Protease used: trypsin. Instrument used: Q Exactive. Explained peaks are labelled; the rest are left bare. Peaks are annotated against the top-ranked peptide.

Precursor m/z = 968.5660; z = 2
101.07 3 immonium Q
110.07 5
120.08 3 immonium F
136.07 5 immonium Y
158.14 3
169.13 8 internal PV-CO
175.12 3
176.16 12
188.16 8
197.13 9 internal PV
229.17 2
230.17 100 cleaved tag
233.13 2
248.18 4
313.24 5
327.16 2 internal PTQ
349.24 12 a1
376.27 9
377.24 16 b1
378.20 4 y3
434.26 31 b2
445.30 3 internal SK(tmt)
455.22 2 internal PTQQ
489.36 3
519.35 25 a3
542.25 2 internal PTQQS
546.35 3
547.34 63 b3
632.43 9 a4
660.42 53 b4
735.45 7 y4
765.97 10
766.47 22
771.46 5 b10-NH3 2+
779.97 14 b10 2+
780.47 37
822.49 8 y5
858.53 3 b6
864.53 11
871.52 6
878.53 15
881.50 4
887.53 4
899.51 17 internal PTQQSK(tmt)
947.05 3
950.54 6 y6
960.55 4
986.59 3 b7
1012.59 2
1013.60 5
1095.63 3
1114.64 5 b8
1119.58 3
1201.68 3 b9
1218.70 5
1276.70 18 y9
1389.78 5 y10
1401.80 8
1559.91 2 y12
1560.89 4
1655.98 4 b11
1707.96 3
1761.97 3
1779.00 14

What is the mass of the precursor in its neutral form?
Computed: 1935.117 Da. Method: (m/z − 1.00728) × 2.

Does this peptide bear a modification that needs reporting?
Yes, report a TMT 6/10/11-plex tag on the N-terminus and a TMT 6/10/11-plex tag on K10.

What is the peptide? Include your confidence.
(tmt)-FGILPTQQSK(tmt)PVY
Certainty: confident, 99%
Not ruled out: -

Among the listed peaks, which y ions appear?
y3, y4, y5, y6, y9, y10 and y12.

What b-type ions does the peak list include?
b1, b2, b3, b4, b6, b7, b8, b9, b10 and b11.

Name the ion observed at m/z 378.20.
Ion: y3. m/z: 378.20. Corresponds to the last 3 residues (PVY), charge 1+.

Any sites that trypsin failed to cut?
It has none.